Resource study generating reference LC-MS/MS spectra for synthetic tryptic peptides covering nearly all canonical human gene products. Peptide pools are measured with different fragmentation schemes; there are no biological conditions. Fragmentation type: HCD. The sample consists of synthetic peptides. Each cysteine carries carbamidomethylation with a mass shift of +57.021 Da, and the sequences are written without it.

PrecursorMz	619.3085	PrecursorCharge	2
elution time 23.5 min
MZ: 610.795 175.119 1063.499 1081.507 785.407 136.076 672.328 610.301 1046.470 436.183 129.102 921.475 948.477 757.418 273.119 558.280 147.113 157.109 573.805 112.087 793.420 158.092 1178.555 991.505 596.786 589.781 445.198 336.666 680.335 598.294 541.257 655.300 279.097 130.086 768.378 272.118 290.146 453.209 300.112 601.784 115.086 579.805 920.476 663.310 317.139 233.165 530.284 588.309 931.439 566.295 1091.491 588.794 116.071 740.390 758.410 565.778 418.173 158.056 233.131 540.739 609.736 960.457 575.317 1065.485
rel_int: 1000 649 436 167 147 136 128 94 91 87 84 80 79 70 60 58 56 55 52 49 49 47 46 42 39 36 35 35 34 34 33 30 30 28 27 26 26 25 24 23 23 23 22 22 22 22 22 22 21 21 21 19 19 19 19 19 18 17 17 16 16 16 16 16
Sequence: RCQINIYDR
Reliability: high
Monoisotopic mass: 1236.6033 Da; Precursor neutral mass: 1236.602 Da; Order not fixed by the main ion series: none
Fragment matches: immonium R-NH3 (112.087), immonium Y (136.076), y1-H2O (157.109), y1-NH3 (158.092), y1 (175.119), y2-NH3 (273.119), int YD (279.097), y2 (290.146), b2-NH3 (300.112), b2 (317.139), b5^2 (336.666), y3-NH3 (436.183), b3 (445.198), y3 (453.209), a4 (530.284), y8^2 (541.257), b4 (558.280), y4 (566.295), precursor-H2O^2 (610.301), precursor-NH3^2 (610.795), b5-NH3 (655.300), y5-NH3 (663.310), b5 (672.328), y5 (680.335), a6 (757.418), b6-NH3 (768.378), b6 (785.407), y6 (793.420), a7 (920.476), y7 (921.475), b7-NH3 (931.439), b7 (948.477), b8-NH3 (1046.470), b8 (1063.499), y8 (1081.507)